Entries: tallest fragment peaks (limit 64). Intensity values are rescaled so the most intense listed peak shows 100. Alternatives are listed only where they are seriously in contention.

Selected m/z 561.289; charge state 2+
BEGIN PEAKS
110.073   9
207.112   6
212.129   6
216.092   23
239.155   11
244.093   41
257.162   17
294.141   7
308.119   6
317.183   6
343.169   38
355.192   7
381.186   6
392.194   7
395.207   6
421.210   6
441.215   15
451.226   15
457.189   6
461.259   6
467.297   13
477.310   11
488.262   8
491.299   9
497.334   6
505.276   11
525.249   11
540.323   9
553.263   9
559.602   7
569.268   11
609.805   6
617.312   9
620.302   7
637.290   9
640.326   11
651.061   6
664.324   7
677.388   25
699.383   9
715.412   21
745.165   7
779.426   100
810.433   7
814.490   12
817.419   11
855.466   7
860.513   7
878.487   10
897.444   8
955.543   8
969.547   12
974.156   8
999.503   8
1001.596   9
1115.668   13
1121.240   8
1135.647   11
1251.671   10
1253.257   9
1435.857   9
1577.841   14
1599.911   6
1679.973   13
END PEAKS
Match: NEVPIQKM[+15.9949]F (prob. 99%)
Modifications: oxidation on M8
Bond coverage: 4 of 8
Protein's organism: Homo sapiens
Order not fixed by the main ion series: N1-E2, P4-I5, K7-F9
Explained peaks:
BEGIN PEAKS
110.073   9 = ?
207.112   6 = ?
212.129   6 = ?
216.092   23 = a(2)
239.155   11 = ?
244.093   41 = b(2)
257.162   17 = ?
294.141   7 = ?
308.119   6 = ?
317.183   6 = ?
343.169   38 = b(3)
355.192   7 = ?
381.186   6 = ?
392.194   7 = ?
395.207   6 = ?
421.210   6 = ?
441.215   15 = y(3)
451.226   15 = ?
457.189   6 = ?
461.259   6 = ?
467.297   13 = int(PIQK)
477.310   11 = ?
488.262   8 = ?
491.299   9 = ?
497.334   6 = ?
505.276   11 = y(4)-CH4SO
525.249   11 = ?
540.323   9 = ?
553.263   9 = ?
559.602   7 = ?
569.268   11 = y(4)
609.805   6 = ?
617.312   9 = ?
620.302   7 = ?
637.290   9 = ?
640.326   11 = ?
651.061   6 = ?
664.324   7 = b(6)-NH3
677.388   25 = ?
699.383   9 = ?
715.412   21 = y(6)-CH4SO
745.165   7 = ?
779.426   100 = y(6)
810.433   7 = ?
814.490   12 = y(7)-CH4SO
817.419   11 = ?
855.466   7 = ?
860.513   7 = ?
878.487   10 = y(7)
897.444   8 = ?
955.543   8 = ?
969.547   12 = ?
974.156   8 = ?
999.503   8 = ?
1001.596   9 = ?
1115.668   13 = ?
1121.240   8 = ?
1135.647   11 = ?
1251.671   10 = ?
1253.257   9 = ?
1435.857   9 = ?
1577.841   14 = ?
1599.911   6 = ?
1679.973   13 = ?
END PEAKS

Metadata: Species sampled: Homo sapiens. The sample: run type: fraction series; strain: IHW09063; material: HLA-homozygous B lymphoblastoid cells; medium: RPMI with 15% fetal bovine serum and sodium pyruvate; extract: HLA-DQ-bound peptides (SPVL3 antibody affinity eluate); fraction: RP-HPLC fraction 22. Was there a digestion step? No, the peptides were measured without protease treatment. Acquired on TripleTOF 5600.